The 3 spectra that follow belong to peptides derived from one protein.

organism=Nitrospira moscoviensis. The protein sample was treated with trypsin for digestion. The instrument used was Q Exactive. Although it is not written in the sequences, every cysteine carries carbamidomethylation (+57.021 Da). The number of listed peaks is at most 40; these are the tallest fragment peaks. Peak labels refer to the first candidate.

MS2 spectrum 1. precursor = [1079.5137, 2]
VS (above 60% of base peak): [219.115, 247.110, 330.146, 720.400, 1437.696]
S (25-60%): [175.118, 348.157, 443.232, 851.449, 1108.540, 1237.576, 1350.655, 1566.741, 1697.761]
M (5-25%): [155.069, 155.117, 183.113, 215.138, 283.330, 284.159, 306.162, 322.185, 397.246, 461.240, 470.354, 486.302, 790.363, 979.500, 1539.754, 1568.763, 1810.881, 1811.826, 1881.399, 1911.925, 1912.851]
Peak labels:
| m/z | ion |
|---|---|
| 175.118 | y1 |
| 322.185 | y2 |
| 720.400 | y6 |
| 851.449 | y7 |
| 979.500 | y8 |
| 1108.540 | y9 |
| 1237.576 | y10 |
| 1350.655 | y11 |
| 1437.696 | y12 |
| 1566.741 | y13 |
| 1697.761 | y14 |
| 1810.881 | y15 |
| 1911.925 | y16 |
| 247.110 | b2 |
| 348.157 | b3 |
| 461.240 | b4 |
| 183.113 | b2-CH4SO |
| 284.159 | b3-CH4SO |
| 330.146 | b3-H2O |
| 397.246 | b4-CH4SO |
| 443.232 | b4-H2O |
| 219.115 | a2 |
| 215.138 | int(TL) |
Matches:
- M(ox)VTLMESIEEQMPTSLFR [99%]

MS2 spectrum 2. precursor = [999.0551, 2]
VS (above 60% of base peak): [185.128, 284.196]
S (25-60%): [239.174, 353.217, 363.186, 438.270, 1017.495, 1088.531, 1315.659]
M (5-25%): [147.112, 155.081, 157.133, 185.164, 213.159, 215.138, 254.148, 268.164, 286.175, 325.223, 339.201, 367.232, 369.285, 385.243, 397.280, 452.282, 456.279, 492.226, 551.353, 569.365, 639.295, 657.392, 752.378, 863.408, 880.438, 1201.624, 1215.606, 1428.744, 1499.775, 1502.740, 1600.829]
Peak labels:
| m/z | ion |
|---|---|
| 147.112 | y1 |
| 363.186 | y3 |
| 492.226 | y4 |
| 639.295 | y5 |
| 752.378 | y6 |
| 880.438 | y7 |
| 1017.495 | y8 |
| 1088.531 | y9 |
| 1201.624 | y10 |
| 1315.659 | y11 |
| 1428.744 | y12 |
| 1499.775 | y13 |
| 1600.829 | y14 |
| 185.128 | b2 |
| 284.196 | b3 |
| 397.280 | b4 |
| 569.365 | b6 |
| 863.408 | y7-NH3 |
| 551.353 | b6-H2O |
| 157.133 | a2 |
| 369.285 | a4 |
| 185.164 | int(VL-CO) |
| 213.159 | int(VL) |
| 215.138 | int(LT) |
| 268.164 | int(LTA-H2O) |
| 286.175 | int(LTA) |
| 385.243 | int(AVLT) |
Matches:
- LAVLTAINIAHQLFESEK [99%]

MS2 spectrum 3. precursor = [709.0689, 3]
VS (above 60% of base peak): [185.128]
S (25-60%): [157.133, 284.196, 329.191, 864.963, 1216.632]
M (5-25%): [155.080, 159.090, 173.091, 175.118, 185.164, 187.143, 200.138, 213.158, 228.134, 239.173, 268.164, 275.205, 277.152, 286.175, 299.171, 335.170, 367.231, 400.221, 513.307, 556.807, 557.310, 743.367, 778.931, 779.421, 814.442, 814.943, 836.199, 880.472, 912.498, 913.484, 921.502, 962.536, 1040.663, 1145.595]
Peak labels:
| m/z | ion |
|---|---|
| 275.205 | y2 |
| 880.472 | y7 |
| 1145.595 | y9 |
| 1216.632 | y10 |
| 778.931 | y13^2 |
| 814.442 | y14^2 |
| 864.963 | y15^2 |
| 921.502 | y16^2 |
| 185.128 | b2 |
| 284.196 | b3 |
| 912.498 | y16-H2O^2 |
| 962.536 | y17-NH3^2 |
| 157.133 | a2 |
| 155.080 | int(TA-H2O) |
| 173.091 | int(TA) |
| 185.164 | int(VL-CO) |
| 200.138 | int(IN-CO) |
| 213.158 | int(VL) |
| 228.134 | int(IN) |
| 268.164 | int(LTA-H2O) |
| 286.175 | int(LTA) |
| 299.171 | int(AIN) |
| 400.221 | int(TAIN) |
| 814.943 | y14^2 13C |
Matches:
- LAVLTAINIAHQLFESEKK [99%]

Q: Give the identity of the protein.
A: Cell division protein ZapA (NITMOv2_4172, A0A0K2GIV8).

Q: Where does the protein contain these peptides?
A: LAVLTAINIAHQLFESEK (51-68), LAVLTAINIAHQLFESEKK (51-69), MVTLMESIEEQMPTSLFR (81-98).

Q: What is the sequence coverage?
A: 37 of 98 amino acid residues (38%).